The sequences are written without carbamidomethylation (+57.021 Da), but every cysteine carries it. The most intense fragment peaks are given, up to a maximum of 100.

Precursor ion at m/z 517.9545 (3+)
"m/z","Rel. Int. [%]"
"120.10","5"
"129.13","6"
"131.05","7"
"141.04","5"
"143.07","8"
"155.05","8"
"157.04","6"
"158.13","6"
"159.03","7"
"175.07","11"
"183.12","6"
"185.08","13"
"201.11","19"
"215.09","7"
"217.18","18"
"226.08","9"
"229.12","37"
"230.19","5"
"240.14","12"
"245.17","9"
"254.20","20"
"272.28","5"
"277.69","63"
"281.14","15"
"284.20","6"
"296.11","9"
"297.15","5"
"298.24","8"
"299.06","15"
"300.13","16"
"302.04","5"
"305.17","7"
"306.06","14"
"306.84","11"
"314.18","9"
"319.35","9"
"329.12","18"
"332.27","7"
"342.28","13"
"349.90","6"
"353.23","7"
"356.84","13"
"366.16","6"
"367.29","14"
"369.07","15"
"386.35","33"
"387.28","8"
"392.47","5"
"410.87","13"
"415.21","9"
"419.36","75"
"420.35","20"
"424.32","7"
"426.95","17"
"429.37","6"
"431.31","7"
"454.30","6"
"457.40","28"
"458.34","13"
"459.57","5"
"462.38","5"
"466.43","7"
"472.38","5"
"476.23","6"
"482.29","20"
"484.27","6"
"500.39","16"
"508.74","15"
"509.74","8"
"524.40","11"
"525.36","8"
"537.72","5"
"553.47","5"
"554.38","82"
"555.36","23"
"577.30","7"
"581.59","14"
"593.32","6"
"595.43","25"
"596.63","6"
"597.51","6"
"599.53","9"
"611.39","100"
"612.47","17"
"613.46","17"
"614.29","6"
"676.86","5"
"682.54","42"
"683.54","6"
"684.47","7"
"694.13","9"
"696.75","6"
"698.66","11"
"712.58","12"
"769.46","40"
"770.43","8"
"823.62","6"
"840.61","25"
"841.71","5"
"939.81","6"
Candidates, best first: {"LDLASIVASAGPAGGPR": 0.99}
Mods: none
Chemical formula: C67H114N20O22
Bond coverage: 13 of 16
Annotation:
y7	611.39
y6	554.38
y6++	277.69
y8	682.54
y9	769.46
b2	229.12
y4	386.35
y5	457.40
b6-H2O	595.43
y10	840.61
y6 isotope	555.36
b6	613.46
b9-H2O++	426.95
b5	500.39
b3	342.28
b7	712.58
y1	175.07
y9 isotope	770.43
y4 isotope	387.28
y8 isotope	683.54
b6 isotope	614.29
y10 isotope	841.71
y2	272.28

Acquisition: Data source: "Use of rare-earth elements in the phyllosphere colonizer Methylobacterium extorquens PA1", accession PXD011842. Source species: Methylorubrum extorquens PA1. Recorded for this sample: strain: PA1; material: bacterial cells. Proteolysis was carried out with trypsin. Fragmentation was carried out by HCD, with Orbitrap Fusion as the instrument. Fragment m/z values are accurate only to about 0.5.